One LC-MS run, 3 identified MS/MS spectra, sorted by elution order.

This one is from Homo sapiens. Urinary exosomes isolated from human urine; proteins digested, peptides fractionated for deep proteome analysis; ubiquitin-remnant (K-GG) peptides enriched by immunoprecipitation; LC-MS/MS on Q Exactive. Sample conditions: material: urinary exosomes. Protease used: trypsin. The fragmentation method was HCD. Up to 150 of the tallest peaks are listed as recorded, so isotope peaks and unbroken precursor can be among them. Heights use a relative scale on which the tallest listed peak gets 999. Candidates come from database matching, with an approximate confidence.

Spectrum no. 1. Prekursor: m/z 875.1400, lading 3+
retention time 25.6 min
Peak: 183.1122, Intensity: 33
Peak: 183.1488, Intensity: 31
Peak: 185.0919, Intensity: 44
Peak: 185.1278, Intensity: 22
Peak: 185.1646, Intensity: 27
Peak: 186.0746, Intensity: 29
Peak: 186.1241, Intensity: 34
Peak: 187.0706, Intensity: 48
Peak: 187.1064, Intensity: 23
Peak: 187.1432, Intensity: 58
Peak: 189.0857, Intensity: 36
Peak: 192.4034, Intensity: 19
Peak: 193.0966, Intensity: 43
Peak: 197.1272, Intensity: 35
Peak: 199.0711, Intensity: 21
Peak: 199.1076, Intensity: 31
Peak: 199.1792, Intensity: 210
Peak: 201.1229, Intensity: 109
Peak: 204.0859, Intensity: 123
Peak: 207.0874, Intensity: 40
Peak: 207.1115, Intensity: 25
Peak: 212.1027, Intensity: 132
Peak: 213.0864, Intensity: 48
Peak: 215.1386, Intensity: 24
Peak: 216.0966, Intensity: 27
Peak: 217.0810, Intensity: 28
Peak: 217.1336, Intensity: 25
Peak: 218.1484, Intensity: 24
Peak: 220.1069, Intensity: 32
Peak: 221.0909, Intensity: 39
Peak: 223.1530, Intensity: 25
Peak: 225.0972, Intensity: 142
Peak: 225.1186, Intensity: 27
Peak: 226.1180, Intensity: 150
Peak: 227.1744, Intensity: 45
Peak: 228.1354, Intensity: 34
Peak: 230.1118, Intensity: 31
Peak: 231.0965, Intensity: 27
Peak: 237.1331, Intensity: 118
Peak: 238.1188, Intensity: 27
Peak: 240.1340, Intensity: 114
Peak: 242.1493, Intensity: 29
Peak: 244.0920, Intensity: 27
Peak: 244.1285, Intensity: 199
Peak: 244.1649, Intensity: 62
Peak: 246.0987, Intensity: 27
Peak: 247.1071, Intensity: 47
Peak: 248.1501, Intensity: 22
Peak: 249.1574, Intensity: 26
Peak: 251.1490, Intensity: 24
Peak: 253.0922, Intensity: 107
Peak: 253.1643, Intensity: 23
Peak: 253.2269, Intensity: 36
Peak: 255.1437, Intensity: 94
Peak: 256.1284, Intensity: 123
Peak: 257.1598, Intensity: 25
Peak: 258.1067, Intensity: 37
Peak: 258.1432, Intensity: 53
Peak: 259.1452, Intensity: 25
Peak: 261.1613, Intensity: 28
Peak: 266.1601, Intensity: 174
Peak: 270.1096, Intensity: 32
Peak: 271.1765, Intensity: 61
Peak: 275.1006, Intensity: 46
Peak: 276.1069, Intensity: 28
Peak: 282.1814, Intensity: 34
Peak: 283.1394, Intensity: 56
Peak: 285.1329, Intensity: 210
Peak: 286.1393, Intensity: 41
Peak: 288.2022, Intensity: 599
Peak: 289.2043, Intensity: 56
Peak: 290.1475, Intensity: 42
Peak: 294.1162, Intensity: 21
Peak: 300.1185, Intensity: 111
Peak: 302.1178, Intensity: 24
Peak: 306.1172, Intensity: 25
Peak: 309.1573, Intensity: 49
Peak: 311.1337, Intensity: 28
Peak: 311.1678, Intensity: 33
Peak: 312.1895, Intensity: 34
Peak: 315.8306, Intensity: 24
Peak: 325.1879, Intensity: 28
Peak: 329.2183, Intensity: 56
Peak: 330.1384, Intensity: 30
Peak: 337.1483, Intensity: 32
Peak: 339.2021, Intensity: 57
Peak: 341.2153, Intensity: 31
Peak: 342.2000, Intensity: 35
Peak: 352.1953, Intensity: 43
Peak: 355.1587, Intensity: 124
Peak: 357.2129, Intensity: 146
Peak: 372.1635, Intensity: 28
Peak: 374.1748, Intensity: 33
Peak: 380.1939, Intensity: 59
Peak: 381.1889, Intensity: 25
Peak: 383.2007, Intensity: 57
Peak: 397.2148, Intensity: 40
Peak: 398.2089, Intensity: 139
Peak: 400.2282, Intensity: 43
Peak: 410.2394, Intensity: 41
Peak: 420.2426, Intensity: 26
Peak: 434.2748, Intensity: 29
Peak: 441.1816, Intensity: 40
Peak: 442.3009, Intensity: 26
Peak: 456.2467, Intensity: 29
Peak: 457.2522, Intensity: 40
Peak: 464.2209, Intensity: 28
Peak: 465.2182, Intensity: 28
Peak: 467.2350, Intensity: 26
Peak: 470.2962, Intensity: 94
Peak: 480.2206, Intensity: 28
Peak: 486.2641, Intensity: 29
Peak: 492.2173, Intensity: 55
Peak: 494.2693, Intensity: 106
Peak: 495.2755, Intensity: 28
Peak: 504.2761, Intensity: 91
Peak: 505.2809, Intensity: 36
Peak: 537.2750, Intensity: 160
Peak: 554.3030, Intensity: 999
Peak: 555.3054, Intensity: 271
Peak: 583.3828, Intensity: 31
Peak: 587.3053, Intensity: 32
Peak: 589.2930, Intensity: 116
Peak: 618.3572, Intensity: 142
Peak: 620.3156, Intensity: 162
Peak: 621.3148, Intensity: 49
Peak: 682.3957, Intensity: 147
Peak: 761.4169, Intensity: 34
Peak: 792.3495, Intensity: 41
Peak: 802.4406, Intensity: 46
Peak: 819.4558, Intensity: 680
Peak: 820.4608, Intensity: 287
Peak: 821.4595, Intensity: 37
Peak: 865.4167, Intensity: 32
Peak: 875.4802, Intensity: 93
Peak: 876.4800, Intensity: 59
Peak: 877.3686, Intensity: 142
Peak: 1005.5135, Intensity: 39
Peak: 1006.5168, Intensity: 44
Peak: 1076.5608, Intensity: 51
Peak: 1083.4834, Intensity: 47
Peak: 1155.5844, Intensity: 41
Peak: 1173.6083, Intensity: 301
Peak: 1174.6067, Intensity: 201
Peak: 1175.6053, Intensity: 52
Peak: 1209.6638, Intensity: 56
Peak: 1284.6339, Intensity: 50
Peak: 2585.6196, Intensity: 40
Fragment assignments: 400.23 [y4], 457.25 [y5], 554.30 [y6], 682.40 [y7], 819.46 [y8], 410.24 [y8 2+], 1005.51 [y10], 1076.56 [y11], 1173.61 [y12], 587.31 [y12 2+], 227.17 [b2], 470.30 [b5], 583.38 [b6], 1209.66 [b12], 383.20 [y4-NH3], 537.28 [y6-NH3], 802.44 [y8-NH3], 1155.58 [y12-H2O], 1284.63 [y13-NH3], 199.18 [a2], 442.30 [a5], 212.10 [int. GPG], 226.12 [int. PGA], 238.12 [int. SPA-H2O], 240.13 [int. PAA], 244.13 [int. SGV], 256.13 [int. SPA], 258.11 [int. AAD], 258.14 [int. LSG], 282.18 [int. PAL], 283.14 [int. GPGA], 309.16 [int. PGPG], 339.20 [int. LQP], 355.16 [int. PAAD], 357.21 [int. LSGV], 372.16 [int. FHS], 380.19 [int. PGPGA], 381.19 [int. DHK], 492.22 [int. PAADH], 620.32 [int. PAADHK], 555.31 [y6 13C], 621.31 [int. PAADHK 13C], 820.46 [y8 13C], 821.46 [y8 13C2], 1006.52 [y10 13C], 1174.61 [y12 13C], 1175.61 [y12 13C2]
Suggested sequence: LLSGVLFHSSPALQPAADHKPGPGAR - 90%
Modifications: none
Explained intensity: 52%
Backbone bonds with an ion: 12 of 25

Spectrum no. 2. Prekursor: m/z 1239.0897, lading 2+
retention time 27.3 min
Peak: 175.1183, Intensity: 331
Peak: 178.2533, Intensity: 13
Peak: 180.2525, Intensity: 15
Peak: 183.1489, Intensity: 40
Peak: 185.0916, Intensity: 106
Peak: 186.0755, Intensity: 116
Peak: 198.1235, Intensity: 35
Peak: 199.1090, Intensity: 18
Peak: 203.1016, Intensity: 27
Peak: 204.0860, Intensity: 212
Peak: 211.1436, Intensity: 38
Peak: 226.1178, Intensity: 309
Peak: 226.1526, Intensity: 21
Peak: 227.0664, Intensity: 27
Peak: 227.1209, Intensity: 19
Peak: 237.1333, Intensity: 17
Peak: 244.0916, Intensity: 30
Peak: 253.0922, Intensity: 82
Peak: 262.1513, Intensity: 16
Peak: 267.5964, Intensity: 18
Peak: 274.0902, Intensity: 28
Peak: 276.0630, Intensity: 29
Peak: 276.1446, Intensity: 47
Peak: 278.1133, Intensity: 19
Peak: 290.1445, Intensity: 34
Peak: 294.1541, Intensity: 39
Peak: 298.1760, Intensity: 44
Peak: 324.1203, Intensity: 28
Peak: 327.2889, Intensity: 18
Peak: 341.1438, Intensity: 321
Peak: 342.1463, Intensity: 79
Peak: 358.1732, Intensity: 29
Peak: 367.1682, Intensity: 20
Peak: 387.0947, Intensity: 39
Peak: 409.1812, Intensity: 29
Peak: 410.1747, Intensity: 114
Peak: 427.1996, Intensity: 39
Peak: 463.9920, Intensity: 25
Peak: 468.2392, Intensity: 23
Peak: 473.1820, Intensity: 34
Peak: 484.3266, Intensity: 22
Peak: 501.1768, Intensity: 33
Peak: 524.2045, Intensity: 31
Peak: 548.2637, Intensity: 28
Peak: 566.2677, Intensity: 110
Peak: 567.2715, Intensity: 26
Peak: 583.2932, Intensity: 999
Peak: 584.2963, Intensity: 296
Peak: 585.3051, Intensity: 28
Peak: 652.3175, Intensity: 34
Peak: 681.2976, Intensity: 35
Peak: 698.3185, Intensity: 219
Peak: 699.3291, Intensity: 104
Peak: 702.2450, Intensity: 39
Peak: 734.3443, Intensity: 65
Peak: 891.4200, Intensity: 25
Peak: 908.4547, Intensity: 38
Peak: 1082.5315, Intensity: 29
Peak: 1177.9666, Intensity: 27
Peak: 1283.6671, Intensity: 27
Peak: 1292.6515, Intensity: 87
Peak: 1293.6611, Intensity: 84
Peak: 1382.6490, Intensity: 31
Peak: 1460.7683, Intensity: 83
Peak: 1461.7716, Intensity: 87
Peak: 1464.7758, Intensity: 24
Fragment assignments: 175.12 [y1], 290.14 [y2], 427.20 [y3], 583.29 [y5], 698.32 [y6], 908.45 [y8], 1292.65 [y12], 203.10 [b2], 410.17 [y3-NH3], 566.27 [y5-NH3], 681.30 [y6-NH3], 891.42 [y8-NH3], 185.09 [b2-H2O], 298.18 [b3-H2O], 183.15 [int. LP-CO], 198.12 [int. PQ-CO], 211.14 [int. LP], 226.12 [int. PQ], 237.13 [int. VH], 244.09 [int. QD], 253.09 [int. HD], 276.06 [int. DC[+57.0215]], 294.15 [int. GVH], 341.14 [int. PQD], 409.18 [int. N[+0.9840]GVH], 501.18 [int. PQDC[+57.0215]], 702.25 [int. PQDC[+57.0215]SN], 227.12 [int. PQ 13C], 342.15 [int. PQD 13C], 567.27 [y5-NH3 13C], 584.30 [y5 13C], 585.31 [y5 13C2], 1293.66 [y12 13C]
Suggested sequence: TTLPQDC[+57.0215]SNPAPLSSPLN[+0.9840]GVHDR - 90%
Modifications: carbamidomethylation on C7 and deamidation on N18
Explained intensity: 74%
Backbone bonds with an ion: 8 of 22

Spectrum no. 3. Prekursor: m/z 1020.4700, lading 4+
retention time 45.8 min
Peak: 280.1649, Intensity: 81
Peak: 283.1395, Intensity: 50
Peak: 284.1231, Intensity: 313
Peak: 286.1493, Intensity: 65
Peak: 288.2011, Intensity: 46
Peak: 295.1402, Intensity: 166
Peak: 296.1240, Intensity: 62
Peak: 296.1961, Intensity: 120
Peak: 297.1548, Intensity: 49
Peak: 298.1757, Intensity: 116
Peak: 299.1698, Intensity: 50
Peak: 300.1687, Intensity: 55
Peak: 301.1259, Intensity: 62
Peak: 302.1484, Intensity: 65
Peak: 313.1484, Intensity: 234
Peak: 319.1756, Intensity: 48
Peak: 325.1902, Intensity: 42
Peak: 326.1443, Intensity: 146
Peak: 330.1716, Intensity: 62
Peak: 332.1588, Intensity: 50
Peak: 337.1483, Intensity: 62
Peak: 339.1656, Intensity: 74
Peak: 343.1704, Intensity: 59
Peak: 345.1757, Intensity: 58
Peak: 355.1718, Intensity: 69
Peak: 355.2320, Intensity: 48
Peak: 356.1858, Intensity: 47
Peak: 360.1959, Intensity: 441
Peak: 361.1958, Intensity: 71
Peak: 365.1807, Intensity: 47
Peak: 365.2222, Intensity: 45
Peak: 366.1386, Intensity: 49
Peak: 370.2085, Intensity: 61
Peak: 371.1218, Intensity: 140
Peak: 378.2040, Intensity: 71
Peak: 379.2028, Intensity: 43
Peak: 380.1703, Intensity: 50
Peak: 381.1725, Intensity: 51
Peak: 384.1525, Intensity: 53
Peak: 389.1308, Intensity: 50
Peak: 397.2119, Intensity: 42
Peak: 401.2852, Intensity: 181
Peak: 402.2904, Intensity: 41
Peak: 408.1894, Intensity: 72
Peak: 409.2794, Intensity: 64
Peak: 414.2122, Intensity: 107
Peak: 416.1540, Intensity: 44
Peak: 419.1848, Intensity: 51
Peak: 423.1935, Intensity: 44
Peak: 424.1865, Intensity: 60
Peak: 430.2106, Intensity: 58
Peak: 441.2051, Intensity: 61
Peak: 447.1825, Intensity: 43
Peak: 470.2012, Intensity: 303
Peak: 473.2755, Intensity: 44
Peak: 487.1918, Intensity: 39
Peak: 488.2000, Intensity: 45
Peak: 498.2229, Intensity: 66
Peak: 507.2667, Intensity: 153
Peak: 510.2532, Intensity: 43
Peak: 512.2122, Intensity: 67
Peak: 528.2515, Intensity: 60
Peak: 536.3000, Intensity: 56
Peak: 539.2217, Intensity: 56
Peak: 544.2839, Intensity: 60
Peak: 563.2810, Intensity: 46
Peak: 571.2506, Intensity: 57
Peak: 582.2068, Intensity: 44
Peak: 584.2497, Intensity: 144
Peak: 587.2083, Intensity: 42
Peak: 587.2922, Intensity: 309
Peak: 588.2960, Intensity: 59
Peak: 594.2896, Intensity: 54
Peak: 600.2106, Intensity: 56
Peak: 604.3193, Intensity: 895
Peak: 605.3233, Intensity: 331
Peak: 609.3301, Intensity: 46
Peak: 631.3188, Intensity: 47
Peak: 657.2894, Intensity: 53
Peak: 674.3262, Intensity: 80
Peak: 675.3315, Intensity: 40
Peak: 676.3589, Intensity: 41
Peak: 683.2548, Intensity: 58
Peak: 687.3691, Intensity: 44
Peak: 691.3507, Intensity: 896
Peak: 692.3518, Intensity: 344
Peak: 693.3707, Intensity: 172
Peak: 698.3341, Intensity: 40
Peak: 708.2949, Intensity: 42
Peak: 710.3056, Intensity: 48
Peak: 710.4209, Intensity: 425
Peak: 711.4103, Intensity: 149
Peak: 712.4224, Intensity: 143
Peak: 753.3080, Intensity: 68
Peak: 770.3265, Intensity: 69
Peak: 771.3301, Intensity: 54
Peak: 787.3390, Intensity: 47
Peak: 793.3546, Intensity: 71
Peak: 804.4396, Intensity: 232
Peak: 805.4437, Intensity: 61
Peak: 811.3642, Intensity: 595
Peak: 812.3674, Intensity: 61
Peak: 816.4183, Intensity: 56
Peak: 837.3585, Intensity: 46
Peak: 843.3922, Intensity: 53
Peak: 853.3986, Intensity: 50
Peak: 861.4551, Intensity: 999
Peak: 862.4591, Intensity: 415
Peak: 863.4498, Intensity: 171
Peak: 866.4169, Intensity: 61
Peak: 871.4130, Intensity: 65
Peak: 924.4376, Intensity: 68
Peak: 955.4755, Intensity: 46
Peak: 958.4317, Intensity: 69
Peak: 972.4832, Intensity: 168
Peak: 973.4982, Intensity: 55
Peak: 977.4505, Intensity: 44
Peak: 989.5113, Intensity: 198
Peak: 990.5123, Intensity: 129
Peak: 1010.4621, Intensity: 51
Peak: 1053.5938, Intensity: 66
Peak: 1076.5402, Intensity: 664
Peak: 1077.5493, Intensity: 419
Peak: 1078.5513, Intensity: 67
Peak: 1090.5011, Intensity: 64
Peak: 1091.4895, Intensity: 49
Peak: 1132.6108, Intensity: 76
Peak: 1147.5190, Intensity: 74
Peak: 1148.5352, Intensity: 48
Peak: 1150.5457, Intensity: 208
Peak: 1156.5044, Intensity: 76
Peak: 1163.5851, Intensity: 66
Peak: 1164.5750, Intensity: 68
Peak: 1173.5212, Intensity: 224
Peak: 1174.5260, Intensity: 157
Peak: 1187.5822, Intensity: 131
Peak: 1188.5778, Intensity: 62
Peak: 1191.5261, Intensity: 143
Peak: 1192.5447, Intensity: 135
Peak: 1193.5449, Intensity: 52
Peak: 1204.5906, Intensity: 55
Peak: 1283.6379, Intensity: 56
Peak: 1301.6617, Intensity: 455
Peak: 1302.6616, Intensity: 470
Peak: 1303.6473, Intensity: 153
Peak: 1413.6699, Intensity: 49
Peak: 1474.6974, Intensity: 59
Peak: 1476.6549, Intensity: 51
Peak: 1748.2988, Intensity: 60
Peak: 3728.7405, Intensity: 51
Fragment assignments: 360.20 [y3], 507.27 [y4], 604.32 [y5], 691.35 [y6], 804.44 [y7], 861.46 [y8], 989.51 [y9], 1076.54 [y10], 1204.59 [y11], 1301.66 [y12], 378.20 [b3], 816.42 [b7], 1090.50 [b9], 1191.53 [b10], 1474.70 [b12], 286.15 [y2-NH3], 343.17 [y3-NH3], 587.29 [y5-NH3], 674.33 [y6-NH3], 972.48 [y9-NH3], 1187.58 [y11-NH3], 594.29 [y11-NH3 2+], 1283.64 [y12-H2O], 1413.67 [y13-NH3], 473.28 [b4-H2O], 958.43 [b8-H2O], 1173.52 [b10-H2O], 280.16 [int. LSP-H2O], 295.14 [int. NTP-H2O], 298.18 [int. LSP], 299.17 [int. QGL], 300.17 [int. WL], 302.15 [int. PFG], 313.15 [int. NTP], 326.14 [int. THS], 332.16 [int. SPF], 389.13 [int. DTGD], 414.21 [int. NWL], 416.15 [int. DNW], 430.21 [int. PFGQ], 441.21 [int. PQSQ], 470.20 [int. PWAD], 487.19 [int. WADN], 770.33 [int. PWADNW], 361.20 [y3 13C], 588.30 [y5-NH3 13C], 605.32 [y5 13C], 675.33 [y6-NH3 13C], 692.35 [y6 13C], 771.33 [int. PWADNW 13C], 805.44 [y7 13C], 862.46 [y8 13C], 990.51 [y9 13C], 1077.55 [y10 13C], 1078.55 [y10 13C2], 1174.53 [b10-H2O 13C], 1188.58 [y11-NH3 13C], 1302.66 [y12 13C]
Suggested sequence: YLTLTHSC[+57.0215]NTPWADNWLVDTGDSEPQSQGLSPFGQR as its M+1 isotope - 85% or YLTLTHSC[+57.0215]NTPWADN[+0.9840]WLVDTGDSEPQSQGLSPFGQR - 5%
Modifications: carbamidomethylation on C8
Explained intensity: 60%
Backbone bonds with an ion: 15 of 35